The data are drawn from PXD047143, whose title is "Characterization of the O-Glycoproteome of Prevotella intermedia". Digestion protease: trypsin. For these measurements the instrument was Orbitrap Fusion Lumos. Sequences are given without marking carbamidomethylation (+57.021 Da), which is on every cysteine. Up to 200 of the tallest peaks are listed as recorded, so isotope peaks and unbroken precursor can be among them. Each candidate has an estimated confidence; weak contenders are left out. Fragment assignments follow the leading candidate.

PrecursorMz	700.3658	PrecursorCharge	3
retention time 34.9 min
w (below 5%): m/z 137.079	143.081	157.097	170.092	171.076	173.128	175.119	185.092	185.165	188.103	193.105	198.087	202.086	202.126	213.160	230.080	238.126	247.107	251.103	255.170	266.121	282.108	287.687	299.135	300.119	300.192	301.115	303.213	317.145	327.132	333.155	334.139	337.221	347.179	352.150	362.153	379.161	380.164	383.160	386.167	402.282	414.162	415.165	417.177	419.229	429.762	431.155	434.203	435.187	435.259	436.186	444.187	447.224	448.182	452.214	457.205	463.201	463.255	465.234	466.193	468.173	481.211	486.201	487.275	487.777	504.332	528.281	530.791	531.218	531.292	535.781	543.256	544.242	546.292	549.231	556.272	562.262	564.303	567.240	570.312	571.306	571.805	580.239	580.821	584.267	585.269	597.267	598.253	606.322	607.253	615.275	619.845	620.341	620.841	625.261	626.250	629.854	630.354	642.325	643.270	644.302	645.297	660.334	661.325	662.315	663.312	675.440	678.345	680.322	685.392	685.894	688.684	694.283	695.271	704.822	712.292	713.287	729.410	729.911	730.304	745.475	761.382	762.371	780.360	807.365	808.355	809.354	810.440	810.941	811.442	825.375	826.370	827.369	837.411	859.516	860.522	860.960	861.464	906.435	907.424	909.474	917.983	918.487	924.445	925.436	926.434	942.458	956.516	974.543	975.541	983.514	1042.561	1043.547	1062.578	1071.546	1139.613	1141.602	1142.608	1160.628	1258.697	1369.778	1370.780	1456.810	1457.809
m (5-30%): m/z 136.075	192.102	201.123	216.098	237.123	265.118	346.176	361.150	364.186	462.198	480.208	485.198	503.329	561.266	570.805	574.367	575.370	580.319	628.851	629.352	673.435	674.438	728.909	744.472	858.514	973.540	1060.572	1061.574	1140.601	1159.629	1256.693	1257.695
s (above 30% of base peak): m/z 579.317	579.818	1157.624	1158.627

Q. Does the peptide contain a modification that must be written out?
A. No modifications to list.

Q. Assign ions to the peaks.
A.
  1157.624 y11
  579.317 y11^2
  1158.627 y11 13C
  579.818 y11^2 13C
  574.367 y5
  136.075 Y immonium
  628.851 y12^2
  673.435 y6
  237.123 a2
  1159.629 y11 13C2
  629.352 y12^2 13C
  1060.572 y10
  265.118 b2
  201.123 int. SI
  580.319 y11^2 13C2
  1256.693 y12
  346.176 int. YSI-H2O
  216.098 int. TN
  462.198 b4-H2O
  858.514 y8
  570.805 y11-NH3^2
  744.472 y7
  503.329 y4
  480.208 b4
  973.540 y9
  1257.695 y12 13C
  361.150 b3-H2O
  575.370 y5 13C
  1140.601 y11-NH3
  485.198 int. PSDNA
  728.909 y14^2
  674.438 y6 13C
  1061.574 y10 13C
  364.186 int. YSI
  414.162 int. PSDN
  379.161 b3
  247.107 b2-H2O
  173.128 int. SI-CO
  175.119 y1
  300.119 int. PSD
  299.135 int. TNT-H2O
  729.410 y14^2 13C
  859.516 y8 13C
  584.267 int. PSDNAV
  629.854 y12^2 13C2
  625.261 b5-H2O
  570.312 y11-H2O^2
  810.941 y15^2 13C
  334.139 int. TYS-H2O
  300.192 int. SIV
  198.087 int. TN-H2O
  810.440 y15^2
  571.306 y11-NH3^2 13C
  317.145 int. TNT
  825.375 b7-H2O
  188.103 int. TN-CO
  974.543 y9 13C
  925.436 b8-NH3
  1141.602 y11-NH3 13C
  745.475 y7 13C
  580.821 y11^2 13C3
  185.092 int. PS
  712.292 b6-H2O
  530.791 y10^2
  1456.810 y14
  1160.628 y11 13C3
  337.221 y6^2
  137.079 Y immonium 13C
  1139.613 y11-H2O
  466.193 int. NTYS
  463.201 b4-H2O 13C
  463.255 int. YSIV
  352.150 int. TYS
  924.445 b8-H2O
  185.165 int. IV-CO
  402.282 y3
  1369.778 y13
  251.103 int. YS
  452.214 a4
  1043.547 y10-NH3
  303.213 y2
  1258.697 y12 13C2
  487.275 y9^2
  615.275 a5
  238.126 a2 13C
  282.108 int. PSD-H2O
  347.179 int. YSI-H2O 13C
  1062.578 y10 13C2
  486.201 int. PSDNA 13C
  1457.809 y14 13C
  685.392 y13^2
  429.762 y8^2
  531.292 y10^2 13C
  481.211 b4 13C
  917.983 y17^2
  504.332 y4 13C
  213.160 int. IV
  926.434 b8-NH3 13C
  685.894 y13^2 13C
  266.121 b2 13C
  619.845 y12-H2O^2
  1370.780 y13 13C
  730.304 b6
  157.097 int. PS-CO
  465.234 int. TYSI
  729.911 y14^2 13C2
  861.464 y16^2 13C
  1142.608 y11-NH3 13C2
  909.474 y17-NH3^2
  362.153 b3-H2O 13C
  571.805 y11-NH3^2 13C2
  301.115 int. DNA
  860.960 y16^2
  643.270 b5
  918.487 y17^2 13C
  675.440 y6 13C2
  811.442 y15^2 13C2
  487.777 y9^2 13C
  415.165 int. PSDN 13C
  585.269 int. PSDNAV 13C
  956.516 y9-NH3
  380.164 b3 13C
  287.687 y5^2
  202.126 int. SI 13C
  860.522 y8 13C2
  975.541 y9 13C2
  630.354 y12^2 13C3
  942.458 b8
  1042.561 y10-H2O
  626.250 b5-NH3

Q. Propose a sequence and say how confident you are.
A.
* YTNTYSIVPSDNAVATVKR: 99%

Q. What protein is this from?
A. SusC/RagA family protein (CUB97_06180, A0A2M8M9J5), residues 708 to 726.

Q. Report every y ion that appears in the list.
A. y1, y2, y3, y4, y5, y6, y7, y8, y9, y10, y11, y12, y13, y14, y15, y16 and y17.